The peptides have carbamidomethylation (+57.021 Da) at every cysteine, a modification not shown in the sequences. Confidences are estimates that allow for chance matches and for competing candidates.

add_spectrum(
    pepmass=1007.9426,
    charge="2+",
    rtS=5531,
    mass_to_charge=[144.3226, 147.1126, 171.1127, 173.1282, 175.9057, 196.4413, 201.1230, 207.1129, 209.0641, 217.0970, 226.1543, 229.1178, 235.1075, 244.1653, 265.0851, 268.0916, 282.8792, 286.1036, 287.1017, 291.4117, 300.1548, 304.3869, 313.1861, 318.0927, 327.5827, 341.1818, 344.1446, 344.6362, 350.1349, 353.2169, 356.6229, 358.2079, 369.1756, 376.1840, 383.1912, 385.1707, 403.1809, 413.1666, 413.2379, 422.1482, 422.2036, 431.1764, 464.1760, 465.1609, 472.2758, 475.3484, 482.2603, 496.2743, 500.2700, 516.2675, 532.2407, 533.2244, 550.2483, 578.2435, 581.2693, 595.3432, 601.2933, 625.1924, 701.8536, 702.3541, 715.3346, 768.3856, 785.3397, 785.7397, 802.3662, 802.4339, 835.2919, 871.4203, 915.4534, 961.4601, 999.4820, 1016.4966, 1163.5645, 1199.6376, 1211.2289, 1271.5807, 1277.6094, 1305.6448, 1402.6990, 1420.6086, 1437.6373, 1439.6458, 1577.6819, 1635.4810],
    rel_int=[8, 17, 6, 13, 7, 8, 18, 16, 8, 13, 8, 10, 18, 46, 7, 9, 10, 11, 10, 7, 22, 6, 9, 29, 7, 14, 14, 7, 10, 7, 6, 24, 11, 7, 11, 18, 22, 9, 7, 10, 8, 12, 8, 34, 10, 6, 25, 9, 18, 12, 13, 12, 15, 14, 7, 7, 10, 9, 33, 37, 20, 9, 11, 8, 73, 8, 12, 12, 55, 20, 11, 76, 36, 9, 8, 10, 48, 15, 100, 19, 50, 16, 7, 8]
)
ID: FSDDLCNFTLSNNENPK (near certain, 99%)
Monoisotopic mass: 2013.8738 Da; Mass error: -1.6 ppm; Bonds covered: 14 of 16; Source protein: Serine protease (A0A671UFL1); Residues: 125-141; Neutral mass: 2013.871 Da; Stretches of unproven order: F1-S2, N13-E14
Identified fragments: 147.1126 = y1, 173.1282 = internal-LS-CO, 201.1230 = internal-LS, 207.1129 = a2, 217.0970 = b2-H2O, 226.1543 = y2-H2O, 229.1178 = internal-DL, 235.1075 = b2, 244.1653 = y2, 318.0927 = internal-SDD, 341.1818 = y3-NH3, 344.1446 = internal-DDL, 350.1349 = b3, 358.2079 = y3, 422.1482 = internal-CNF, 431.1764 = internal-SDDL, 465.1609 = b4, 550.2483 = a5, 578.2435 = b5, 601.2933 = y5, 715.3346 = y6, 785.3397 = y7-NH3, 802.3662 = y7, 835.2919 = b7-NH3, 915.4534 = y8, 999.4820 = y9-NH3, 1016.4966 = y9, 1163.5645 = y10, 1277.6094 = y11, 1420.6086 = y12-NH3, 1437.6373 = y12

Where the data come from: Source organism: Sparus aurata. The sample: material: skin mucus; treatment: hypoxia. Enzyme: trypsin. The data come from Q Exactive.